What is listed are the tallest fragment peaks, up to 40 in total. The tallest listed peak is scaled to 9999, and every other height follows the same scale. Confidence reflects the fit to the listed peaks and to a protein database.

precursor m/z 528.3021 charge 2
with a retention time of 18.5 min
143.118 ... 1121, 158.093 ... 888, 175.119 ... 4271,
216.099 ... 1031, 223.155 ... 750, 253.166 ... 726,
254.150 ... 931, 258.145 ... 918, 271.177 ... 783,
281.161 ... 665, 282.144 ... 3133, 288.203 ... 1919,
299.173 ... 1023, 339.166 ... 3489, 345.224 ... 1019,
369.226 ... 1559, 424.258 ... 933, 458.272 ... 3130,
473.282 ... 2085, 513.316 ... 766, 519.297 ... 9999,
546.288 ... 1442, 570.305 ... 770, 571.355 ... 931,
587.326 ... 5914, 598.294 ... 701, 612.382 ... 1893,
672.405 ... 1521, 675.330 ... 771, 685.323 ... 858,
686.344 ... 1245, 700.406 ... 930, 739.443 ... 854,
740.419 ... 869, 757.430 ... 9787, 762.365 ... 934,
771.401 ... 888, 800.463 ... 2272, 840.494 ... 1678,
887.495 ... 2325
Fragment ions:
- y_1 +R, 175.119
- y_2 +L, 288.203
- y_4 +GQ, 473.282
- y_5 +N, 587.326
- y_6 +I, 700.406
- y_7 +G, 757.430
- b_2 +[Acetyl]-QK, 299.173
- y_1-NH3, 158.093
- b_2-H2O, 281.161
- b_2-NH3, 282.144
- b_3-NH3, 339.166
- a_2, 271.177
- prec-H2O++, 519.297
Best hit: [Acetyl]-QKGINGQLR
Confidence in the match: 98%
Mods: acetylation on the N-terminus; Formula: C44H78N16O14; Calculated monoisotopic mass: 1054.5883 Da; Protein: TBC1 domain family member 5 (TBC1D5, Q92609); Location: 74-82

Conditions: Sample organism: Homo sapiens. Cleavage enzyme: trypsin. Tandem mass spectra were obtained by HCD.